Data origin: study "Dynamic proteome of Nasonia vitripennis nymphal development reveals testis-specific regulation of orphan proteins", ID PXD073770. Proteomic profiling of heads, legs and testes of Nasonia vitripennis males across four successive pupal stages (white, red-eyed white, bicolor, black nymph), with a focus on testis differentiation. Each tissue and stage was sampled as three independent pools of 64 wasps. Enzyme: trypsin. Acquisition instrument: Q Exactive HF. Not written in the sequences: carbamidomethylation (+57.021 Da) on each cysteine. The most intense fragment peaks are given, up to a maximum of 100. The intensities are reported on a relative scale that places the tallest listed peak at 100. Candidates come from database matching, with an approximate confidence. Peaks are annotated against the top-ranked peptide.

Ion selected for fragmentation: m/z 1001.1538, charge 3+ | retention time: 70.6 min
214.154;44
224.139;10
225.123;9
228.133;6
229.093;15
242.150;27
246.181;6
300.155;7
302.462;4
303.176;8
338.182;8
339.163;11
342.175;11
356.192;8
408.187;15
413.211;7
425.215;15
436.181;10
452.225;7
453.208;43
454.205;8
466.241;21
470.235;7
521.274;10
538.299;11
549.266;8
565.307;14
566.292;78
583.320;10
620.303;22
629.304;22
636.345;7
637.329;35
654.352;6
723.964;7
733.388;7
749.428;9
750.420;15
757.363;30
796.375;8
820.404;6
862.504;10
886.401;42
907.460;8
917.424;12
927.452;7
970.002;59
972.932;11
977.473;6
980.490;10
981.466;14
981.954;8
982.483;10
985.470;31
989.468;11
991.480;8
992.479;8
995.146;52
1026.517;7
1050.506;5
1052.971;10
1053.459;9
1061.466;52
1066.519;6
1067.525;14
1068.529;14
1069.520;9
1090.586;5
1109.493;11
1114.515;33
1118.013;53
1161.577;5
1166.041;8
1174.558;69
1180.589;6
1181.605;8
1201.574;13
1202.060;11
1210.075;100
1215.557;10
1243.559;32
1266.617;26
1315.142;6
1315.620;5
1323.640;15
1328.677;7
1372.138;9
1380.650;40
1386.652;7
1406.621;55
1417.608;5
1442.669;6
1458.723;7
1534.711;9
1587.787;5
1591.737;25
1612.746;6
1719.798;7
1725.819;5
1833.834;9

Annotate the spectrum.
mz,ion
214.154,a2
224.139,b2-H2O
225.123,b2-NH3
228.133,internal-LN
229.093,internal-NN
242.150,b2
303.176,y2
338.182,b3-H2O
339.163,b3-NH3
342.175,internal-LNN
356.192,b3
413.211,internal-NNLA
452.225,b4-H2O
453.208,b4-NH3
466.241,y3
470.235,b4
565.307,b5-H2O
566.292,b5-NH3
583.320,b5
629.304,y4
636.345,b6-H2O
637.329,b6-NH3
654.352,b6
749.428,b7-H2O
750.420,b7-NH3
757.363,y5
796.375,y12 2+
862.504,b8-H2O
886.401,y6
917.424,y14 2+
972.932,y15-NH3 2+
981.466,y15 2+
985.470,y7
995.146,prec-H2O 3+
1052.971,y16-NH3 2+
1061.466,y16 2+
1109.493,y17-NH3 2+
1114.515,y8
1118.013,y17 2+
1166.041,y18-NH3 2+
1174.558,y18 2+
1201.574,y19-NH3 2+
1210.075,y19 2+
1243.559,y9
1266.617,y20 2+
1323.640,y21 2+
1372.138,y22-NH3 2+
1380.650,y22 2+
1406.621,y10
1534.711,y11
1591.737,y12
1719.798,y13
1833.834,y14

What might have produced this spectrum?
QLNNLALLCQNQGKYEEVEQYYQR
Confidence: 99%
Could also be: nothing close

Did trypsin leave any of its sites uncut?
Yes, 1; the enzyme did not cut after K14.